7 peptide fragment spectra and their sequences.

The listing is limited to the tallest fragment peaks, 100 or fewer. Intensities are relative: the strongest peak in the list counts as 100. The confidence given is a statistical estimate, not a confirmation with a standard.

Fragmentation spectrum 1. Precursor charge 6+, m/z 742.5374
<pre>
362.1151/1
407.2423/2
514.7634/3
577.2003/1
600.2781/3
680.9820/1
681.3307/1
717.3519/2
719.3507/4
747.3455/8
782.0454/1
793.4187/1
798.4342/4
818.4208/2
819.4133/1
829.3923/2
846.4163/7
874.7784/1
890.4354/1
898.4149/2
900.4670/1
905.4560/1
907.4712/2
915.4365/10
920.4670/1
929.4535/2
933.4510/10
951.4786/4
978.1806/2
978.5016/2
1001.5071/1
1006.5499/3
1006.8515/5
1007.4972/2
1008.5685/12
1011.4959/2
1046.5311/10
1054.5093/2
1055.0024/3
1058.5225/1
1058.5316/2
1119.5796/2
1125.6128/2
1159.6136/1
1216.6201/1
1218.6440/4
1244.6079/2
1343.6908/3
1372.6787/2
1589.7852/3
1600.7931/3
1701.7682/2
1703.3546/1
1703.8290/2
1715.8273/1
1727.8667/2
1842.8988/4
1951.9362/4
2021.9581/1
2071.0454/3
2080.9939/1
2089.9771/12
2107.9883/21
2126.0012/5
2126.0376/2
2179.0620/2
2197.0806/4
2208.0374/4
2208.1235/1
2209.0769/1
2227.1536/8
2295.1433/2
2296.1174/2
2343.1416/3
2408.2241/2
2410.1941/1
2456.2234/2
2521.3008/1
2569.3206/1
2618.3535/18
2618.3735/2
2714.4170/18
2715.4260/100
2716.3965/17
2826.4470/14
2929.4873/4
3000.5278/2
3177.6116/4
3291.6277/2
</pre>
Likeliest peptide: NNKNEFVSLINC(+57.02)SSQPPLISHGIGKDVESC(+57.02)HDMAALNILK
Match confidence: 99%
Precursor mass error: -1.6 ppm | Taxon: Homo sapiens | Order not shown by the fragments: N1-E5, S13-Q15, G22-K25, V27-E28, S29-C30, H31-K40
Peak labels: 362.1151: internal NC(+57.02)S, 514.7634: b(9)-H2O²⁺, 600.2781: b(5), 717.3519: b(12)²⁺, 719.3507: a(6), 747.3455: b(6), 818.4208: a(7), 829.3923: b(7)-NH3, 846.4163: b(7), 905.4560: a(8), 915.4365: b(8)-H2O, 933.4510: b(8), 1046.5311: b(9), 1125.6128: y(10), 1159.6136: b(10), 1372.6787: y(12), 1600.7931: y(14), 1715.8273: y(15), 2071.0454: y(19), 2208.1235: y(20), 2295.1433: y(21), 2408.2241: y(22), 2521.3008: y(23), 2618.3535: y(24), 2715.4260: y(25), 2826.4470: y(26)-NH3, 3000.5278: y(28)-NH3, 3177.6116: y(29), 3291.6277: y(30)

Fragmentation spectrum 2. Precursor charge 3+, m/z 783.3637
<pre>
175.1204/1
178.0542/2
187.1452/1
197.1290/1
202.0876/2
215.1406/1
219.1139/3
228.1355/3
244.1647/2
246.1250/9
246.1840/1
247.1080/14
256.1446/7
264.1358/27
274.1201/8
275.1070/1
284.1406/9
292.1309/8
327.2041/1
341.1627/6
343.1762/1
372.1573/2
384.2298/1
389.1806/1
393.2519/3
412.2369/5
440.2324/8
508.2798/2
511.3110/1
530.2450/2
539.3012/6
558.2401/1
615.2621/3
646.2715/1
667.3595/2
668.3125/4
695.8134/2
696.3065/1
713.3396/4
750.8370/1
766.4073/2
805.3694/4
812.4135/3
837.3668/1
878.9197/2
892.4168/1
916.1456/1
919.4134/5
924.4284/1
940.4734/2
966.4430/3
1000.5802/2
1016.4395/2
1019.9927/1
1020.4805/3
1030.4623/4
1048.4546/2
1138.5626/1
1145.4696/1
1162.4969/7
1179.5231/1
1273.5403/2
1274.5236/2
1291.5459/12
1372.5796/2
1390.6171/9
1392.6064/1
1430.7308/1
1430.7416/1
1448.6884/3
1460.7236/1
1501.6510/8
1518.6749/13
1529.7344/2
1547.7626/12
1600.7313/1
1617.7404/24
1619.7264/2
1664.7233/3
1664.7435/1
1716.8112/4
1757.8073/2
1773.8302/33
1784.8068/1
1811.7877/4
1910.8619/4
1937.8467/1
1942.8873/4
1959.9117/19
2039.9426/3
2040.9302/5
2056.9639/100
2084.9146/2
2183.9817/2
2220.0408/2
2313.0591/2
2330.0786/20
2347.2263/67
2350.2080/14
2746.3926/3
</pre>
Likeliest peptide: QYPWGVVQVENENHC(+57.02)DFVK
Match confidence: 99%
Precursor mass error: +0.0 ppm | Order not shown by the fragments: V18-K19
Peak labels: 197.1290: y(3)²⁺, 228.1355: internal VQ, 246.1840: y(2), 256.1446: internal PW-CO, 264.1358: a(2), 274.1201: b(2)-H2O, 275.1070: b(2)-NH3, 284.1406: internal PW, 292.1309: b(2), 327.2041: internal VVQ, 341.1627: internal PWG, 343.1762: internal WGV, 372.1573: b(3)-NH3, 389.1806: b(3), 393.2519: y(3), 440.2324: internal PWGV, 508.2798: y(4), 539.3012: internal PWGVV, 558.2401: b(4)-NH3, 615.2621: b(5)-NH3, 646.2715: y(10)²⁺, 667.3595: internal PWGVVQ, 668.3125: y(5), 695.8134: y(11)²⁺, 713.3396: b(6)-H2O, 750.8370: y(12)-H2O²⁺, 805.3694: y(6), 812.4135: b(7)-H2O, 919.4134: y(7), 940.4734: b(8)-H2O, 1020.4805: y(17)-NH3²⁺, 1048.4546: y(8), 1145.4696: y(9)-NH3, 1162.4969: y(9), 1273.5403: y(10)-H2O, 1274.5236: y(10)-NH3, 1291.5459: y(10), 1390.6171: y(11), 1501.6510: y(12)-NH3, 1518.6749: y(12), 1617.7404: y(13), 1716.8112: y(14), 1773.8302: y(15), 1937.8467: b(16)-H2O, 1942.8873: y(16)-NH3, 1959.9117: y(16), 2039.9426: y(17)-NH3, 2040.9302: y(17)-NH3 isotope, 2056.9639: y(17), 2084.9146: b(17)-H2O, 2183.9817: b(18)-H2O, 2220.0408: y(18)

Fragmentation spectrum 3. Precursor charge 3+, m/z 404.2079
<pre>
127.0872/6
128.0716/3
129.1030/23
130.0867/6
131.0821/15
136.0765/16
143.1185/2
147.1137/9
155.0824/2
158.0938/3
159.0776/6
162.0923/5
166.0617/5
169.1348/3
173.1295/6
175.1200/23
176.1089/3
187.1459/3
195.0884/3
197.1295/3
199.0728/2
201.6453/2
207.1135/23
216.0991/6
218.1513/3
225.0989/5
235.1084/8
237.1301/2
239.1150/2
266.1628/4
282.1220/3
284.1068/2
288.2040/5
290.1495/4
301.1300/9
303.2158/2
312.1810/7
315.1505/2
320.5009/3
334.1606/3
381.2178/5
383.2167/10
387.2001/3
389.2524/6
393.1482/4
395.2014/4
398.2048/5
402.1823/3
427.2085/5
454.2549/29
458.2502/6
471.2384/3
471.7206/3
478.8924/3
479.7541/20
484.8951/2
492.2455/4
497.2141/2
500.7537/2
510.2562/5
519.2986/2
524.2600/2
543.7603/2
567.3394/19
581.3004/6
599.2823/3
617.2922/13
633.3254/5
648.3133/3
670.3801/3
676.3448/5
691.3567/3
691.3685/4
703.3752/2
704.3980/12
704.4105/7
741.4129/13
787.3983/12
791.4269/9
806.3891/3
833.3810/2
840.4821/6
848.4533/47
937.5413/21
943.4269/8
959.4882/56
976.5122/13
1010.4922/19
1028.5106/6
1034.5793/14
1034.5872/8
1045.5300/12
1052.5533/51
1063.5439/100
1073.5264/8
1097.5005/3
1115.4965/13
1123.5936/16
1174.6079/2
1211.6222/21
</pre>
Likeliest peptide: FSQGSHLAAHR
Match confidence: 99%
Precursor mass error: +1.3 ppm | Taxon: Homo sapiens | Order not shown by the fragments: none
Peak labels: 158.0938: y(1)-NH3, 175.1200: y(1), 207.1135: a(2), 216.0991: internal SQ, 225.0989: internal SH, 235.1084: b(2), 282.1220: internal GSH, 312.1810: y(2), 383.2167: y(3), 398.2048: parent-H2O³⁺, 402.1823: b(4)-H2O, 454.2549: y(4), 479.7541: y(9)-H2O²⁺, 567.3394: y(5), 704.3980: y(6), 791.4269: y(7), 848.4533: y(8), 959.4882: y(9)-NH3, 976.5122: y(9), 1045.5300: y(10)-H2O, 1063.5439: y(10)

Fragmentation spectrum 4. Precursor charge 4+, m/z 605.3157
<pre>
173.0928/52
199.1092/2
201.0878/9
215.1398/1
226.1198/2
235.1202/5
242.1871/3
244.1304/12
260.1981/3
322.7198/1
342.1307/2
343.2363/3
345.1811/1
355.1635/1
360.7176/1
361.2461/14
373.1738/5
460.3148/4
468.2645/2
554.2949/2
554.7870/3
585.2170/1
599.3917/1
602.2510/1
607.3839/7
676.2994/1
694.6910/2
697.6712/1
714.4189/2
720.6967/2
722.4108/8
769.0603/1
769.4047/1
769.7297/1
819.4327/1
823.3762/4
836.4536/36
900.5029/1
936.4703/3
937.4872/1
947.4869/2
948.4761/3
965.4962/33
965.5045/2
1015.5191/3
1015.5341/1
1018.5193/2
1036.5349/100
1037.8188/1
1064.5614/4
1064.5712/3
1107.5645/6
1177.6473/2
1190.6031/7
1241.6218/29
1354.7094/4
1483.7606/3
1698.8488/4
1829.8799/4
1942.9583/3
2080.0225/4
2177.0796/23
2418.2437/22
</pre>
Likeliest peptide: IKPHLMSQELPEDWDKQPVK
Match confidence: 99%
Precursor mass error: -3.1 ppm | Taxon: Homo sapiens | Order not shown by the fragments: S7-Q8, P11-E12, K16-Q17, P18-K20
Peak labels: 242.1871: b(2), 342.1307: internal PED, 343.2363: y(3), 360.7176: b(6)²⁺, 468.2645: b(8)²⁺, 599.3917: y(5), 714.4189: y(6), 769.0603: y(19)³⁺, 900.5029: y(7), 965.4962: b(16)-H2O²⁺, 1015.5191: y(8), 1064.5614: b(9), 1177.6473: b(10), 1241.6218: y(10), 1354.7094: y(11), 1483.7606: y(12), 1698.8488: y(14), 1829.8799: y(15), 1942.9583: y(16), 2080.0225: y(17), 2177.0796: y(18)

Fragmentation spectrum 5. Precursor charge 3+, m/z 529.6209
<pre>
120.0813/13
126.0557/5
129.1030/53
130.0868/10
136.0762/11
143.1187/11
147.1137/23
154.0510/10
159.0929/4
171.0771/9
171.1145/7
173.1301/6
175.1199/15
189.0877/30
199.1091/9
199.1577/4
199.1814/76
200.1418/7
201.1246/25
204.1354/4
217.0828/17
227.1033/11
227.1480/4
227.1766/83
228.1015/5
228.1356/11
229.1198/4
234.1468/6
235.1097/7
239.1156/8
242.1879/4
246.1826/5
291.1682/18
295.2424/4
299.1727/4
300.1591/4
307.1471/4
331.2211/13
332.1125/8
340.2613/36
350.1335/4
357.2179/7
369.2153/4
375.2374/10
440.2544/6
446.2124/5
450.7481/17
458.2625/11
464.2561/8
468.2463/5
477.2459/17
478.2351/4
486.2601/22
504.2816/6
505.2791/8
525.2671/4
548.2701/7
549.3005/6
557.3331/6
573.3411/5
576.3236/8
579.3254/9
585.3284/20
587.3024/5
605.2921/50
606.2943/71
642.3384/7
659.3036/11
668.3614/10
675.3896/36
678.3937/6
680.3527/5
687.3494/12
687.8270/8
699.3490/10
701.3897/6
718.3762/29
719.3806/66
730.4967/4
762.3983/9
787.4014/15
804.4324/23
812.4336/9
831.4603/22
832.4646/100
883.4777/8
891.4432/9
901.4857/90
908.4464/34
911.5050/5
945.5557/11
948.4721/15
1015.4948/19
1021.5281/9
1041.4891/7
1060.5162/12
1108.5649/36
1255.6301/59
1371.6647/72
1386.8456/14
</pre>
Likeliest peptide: DLKEVTPEGLQMVK
Match confidence: 99%
Precursor mass error: +1.5 ppm | Taxon: Homo sapiens | Order not shown by the fragments: D1-L2, G9-L10, Q11-M12
Peak labels: 129.1030: y(1)-H2O, 130.0868: y(1)-NH3, 147.1137: y(1), 201.1246: a(2), 229.1198: b(2), 246.1826: y(2), 357.2179: b(3), 458.2625: a(4), 468.2463: b(4)-H2O, 486.2601: b(4), 505.2791: y(4), 557.3331: a(5), 585.3284: b(5), 668.3614: b(6)-H2O, 675.3896: y(6), 787.4014: y(7)-NH3, 804.4324: y(7), 883.4777: y(8)-H2O, 901.4857: y(8)

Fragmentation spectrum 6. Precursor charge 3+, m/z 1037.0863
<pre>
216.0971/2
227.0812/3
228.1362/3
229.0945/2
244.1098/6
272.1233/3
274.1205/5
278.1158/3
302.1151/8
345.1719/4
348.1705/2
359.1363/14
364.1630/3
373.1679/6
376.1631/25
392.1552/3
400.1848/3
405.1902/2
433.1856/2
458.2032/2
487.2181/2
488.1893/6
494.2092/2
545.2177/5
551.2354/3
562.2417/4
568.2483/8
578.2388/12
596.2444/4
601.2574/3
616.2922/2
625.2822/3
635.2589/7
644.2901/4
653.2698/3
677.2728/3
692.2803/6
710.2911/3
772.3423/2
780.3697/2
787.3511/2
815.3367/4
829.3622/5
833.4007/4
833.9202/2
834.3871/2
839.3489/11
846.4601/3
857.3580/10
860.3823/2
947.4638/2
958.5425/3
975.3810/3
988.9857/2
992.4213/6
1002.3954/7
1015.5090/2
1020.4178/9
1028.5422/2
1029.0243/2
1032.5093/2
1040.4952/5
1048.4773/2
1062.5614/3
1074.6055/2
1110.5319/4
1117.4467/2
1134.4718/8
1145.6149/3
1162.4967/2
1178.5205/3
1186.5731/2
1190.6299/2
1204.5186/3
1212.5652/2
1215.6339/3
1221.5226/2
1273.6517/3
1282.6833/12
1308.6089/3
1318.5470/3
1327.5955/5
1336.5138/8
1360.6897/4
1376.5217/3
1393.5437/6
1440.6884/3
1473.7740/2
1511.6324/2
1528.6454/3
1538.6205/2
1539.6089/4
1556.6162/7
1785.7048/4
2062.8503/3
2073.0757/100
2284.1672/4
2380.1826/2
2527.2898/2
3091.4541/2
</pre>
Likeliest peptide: GFGGGGYGGFYNSDGYGGNYNSQGVDWWGN
Match confidence: 90%
Precursor mass error: +1.1 ppm | Order not shown by the fragments: G1-G5, S13-D14, G17-Y20, N21-V25, W27-N30
Peak labels: 229.0945: internal GGN, 244.1098: b(3)-H2O, 272.1233: internal GVD, 278.1158: internal GGY, 348.1705: a(5), 359.1363: y(3)-NH3, 376.1631: b(5), 392.1552: internal NYN, 400.1848: internal QGVD, 405.1902: a(6), 433.1856: b(6), 458.2032: internal GVDW, 545.2177: y(4)-NH3, 562.2417: y(4), 578.2388: b(7)-H2O, 596.2444: b(7), 635.2589: b(8)-H2O, 653.2698: b(8), 677.2728: y(5), 692.2803: b(9)-H2O, 710.2911: b(9), 815.3367: y(7)-H2O, 829.3622: a(10), 839.3489: b(10)-H2O, 857.3580: b(10), 1002.3954: b(11)-H2O, 1020.4178: b(11), 1117.4467: b(12)-NH3, 1134.4718: b(12), 1162.4967: y(10), 1336.5138: b(14), 1376.5217: b(15)-NH3, 1393.5437: b(15), 1538.6205: b(16)-H2O, 1539.6089: b(16)-NH3, 1556.6162: b(16)

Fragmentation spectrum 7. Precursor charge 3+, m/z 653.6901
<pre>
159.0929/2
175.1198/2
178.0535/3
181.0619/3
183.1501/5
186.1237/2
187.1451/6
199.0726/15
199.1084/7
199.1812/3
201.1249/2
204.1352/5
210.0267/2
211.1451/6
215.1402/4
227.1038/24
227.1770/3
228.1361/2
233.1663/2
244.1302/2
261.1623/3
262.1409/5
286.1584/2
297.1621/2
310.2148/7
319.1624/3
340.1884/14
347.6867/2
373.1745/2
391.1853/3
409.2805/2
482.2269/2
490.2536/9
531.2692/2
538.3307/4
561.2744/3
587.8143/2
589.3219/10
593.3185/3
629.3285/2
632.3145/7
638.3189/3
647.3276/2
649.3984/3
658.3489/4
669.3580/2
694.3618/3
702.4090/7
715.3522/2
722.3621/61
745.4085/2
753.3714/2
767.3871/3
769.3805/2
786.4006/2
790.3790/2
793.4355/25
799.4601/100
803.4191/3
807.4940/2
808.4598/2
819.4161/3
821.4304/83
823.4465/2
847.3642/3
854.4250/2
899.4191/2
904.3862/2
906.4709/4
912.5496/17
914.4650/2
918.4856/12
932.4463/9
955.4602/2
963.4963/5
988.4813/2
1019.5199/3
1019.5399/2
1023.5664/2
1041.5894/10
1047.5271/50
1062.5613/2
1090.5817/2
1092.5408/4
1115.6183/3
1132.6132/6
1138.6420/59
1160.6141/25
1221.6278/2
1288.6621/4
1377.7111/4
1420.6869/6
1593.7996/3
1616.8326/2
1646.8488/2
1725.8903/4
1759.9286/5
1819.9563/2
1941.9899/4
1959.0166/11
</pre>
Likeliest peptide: GHRIEEVPELPLVVEDK
Match confidence: 99%
Precursor mass error: +0.6 ppm | Taxon: Homo sapiens | Order not shown by the fragments: G1-E5, D16-K17
Peak labels: 183.1501: internal LP-CO, 199.1084: internal PE-CO, 211.1451: internal LP, 227.1038: internal PE, 244.1302: y(2)-H2O, 262.1409: y(2), 286.1584: y(5)-H2O²⁺, 297.1621: b(5)²⁺, 310.2148: internal PLV, 340.1884: internal PEL, 373.1745: y(3)-H2O, 391.1853: y(3), 409.2805: internal PLVV, 490.2536: y(4), 538.3307: internal PLVVE, 589.3219: y(5), 593.3185: b(5), 649.3984: internal PELPLV, 702.4090: y(6), 722.3621: b(6), 793.4355: a(7), 799.4601: y(7), 803.4191: b(7)-H2O, 821.4304: b(7), 912.5496: y(8), 918.4856: b(8), 1041.5894: y(9), 1047.5271: b(9), 1132.6132: a(10), 1138.6420: y(10), 1160.6141: b(10)

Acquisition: Sample species: Homo sapiens. Digestion of the proteins employed trypsin. Tandem mass spectra were obtained on Orbitrap Exploris 480. Where isotope peaks gave a fragment's charge, it was converted to its singly charged m/z.